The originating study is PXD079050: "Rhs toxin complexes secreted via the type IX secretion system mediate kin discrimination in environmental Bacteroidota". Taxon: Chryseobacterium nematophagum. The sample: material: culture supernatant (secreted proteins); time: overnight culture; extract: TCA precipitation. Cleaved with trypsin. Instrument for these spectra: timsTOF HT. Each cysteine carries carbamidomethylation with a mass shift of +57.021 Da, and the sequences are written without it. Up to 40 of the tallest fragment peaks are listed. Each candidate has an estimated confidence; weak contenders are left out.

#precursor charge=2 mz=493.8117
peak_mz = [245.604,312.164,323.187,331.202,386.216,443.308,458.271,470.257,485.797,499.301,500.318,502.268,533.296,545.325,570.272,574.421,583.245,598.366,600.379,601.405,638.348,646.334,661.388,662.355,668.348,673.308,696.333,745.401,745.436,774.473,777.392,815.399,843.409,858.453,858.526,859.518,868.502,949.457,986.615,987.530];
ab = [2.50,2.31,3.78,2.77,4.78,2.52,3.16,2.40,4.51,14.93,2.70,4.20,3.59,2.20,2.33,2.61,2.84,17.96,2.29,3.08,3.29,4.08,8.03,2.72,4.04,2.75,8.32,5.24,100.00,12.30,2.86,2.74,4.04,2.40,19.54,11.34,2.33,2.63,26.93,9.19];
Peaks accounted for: 312.16 is y3-NH3 | 386.22 is y4 | 499.30 is y5 | 598.37 is y6 | 601.41 is b5 | 745.44 is y7 | 858.53 is y8 | 986.62 is parent
Sequences that fit:
1. KIFVIGGPR (prob. 99%)
Monoisotopic mass: 985.6073 Da
Matched intensity: 59%
Bonds covered: 5 of 8
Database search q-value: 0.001
Protein's organism: Chryseobacterium nematophagum
Measured neutral mass: 985.609 Da